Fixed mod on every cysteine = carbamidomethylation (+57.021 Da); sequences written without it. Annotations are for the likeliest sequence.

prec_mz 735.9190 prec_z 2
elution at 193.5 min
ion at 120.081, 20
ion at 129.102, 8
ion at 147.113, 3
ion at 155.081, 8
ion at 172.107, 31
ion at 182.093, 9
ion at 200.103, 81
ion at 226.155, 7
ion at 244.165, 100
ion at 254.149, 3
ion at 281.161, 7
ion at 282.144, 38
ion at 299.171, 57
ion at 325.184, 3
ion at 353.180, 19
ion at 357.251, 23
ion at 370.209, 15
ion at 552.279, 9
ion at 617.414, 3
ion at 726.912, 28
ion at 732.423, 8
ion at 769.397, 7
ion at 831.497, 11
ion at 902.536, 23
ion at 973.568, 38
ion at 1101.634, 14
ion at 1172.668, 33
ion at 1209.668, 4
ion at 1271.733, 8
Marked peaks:
m/z 120.081: imm(F)
m/z 129.102: y1-H2O
m/z 147.113: y1
m/z 172.107: a2
m/z 182.093: b2-H2O
m/z 200.103: b2
m/z 226.155: y2-H2O
m/z 244.165: y2
m/z 281.161: b3-H2O
m/z 282.144: b3-NH3
m/z 299.171: b3
m/z 353.180: b4-NH3
m/z 357.251: y3
m/z 370.209: b4
m/z 552.279: b6-NH3
m/z 726.912: parent-H2O++
m/z 732.423: y6
m/z 831.497: y7
m/z 902.536: y8
m/z 973.568: y9
m/z 1101.634: y10
m/z 1172.668: y11
m/z 1209.668: b12-H2O
m/z 1271.733: y12
Sequence: QAVAQAAVDFILPK (prob. 99%)
Monoisotopic mass: 1469.8242 Da
Mass error: -0.5 ppm
Matched intensity: 96%
Bonds covered: 10 of 13
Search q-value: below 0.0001
Protein match: Ribose-5-phosphate isomerase A (rpiA, Q88CN0)
Position in protein: 8-21
Species: Pseudomonas putida
Precursor neutral mass: 1469.823 Da
Residues whose order the peaks leave open: Q1-A2, D9-I11

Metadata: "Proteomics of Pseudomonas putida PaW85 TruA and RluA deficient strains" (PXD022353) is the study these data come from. The sample was prepared from Pseudomonas putida KT2440. Recorded for this sample: strain: PaW85 (KT2440 isogenic); material: whole cells; genotype: wild type; medium: M9 glucose + casamino acids; time: mid-log phase. Proteins were digested with trypsin. Instrument of acquisition: LTQ Orbitrap XL.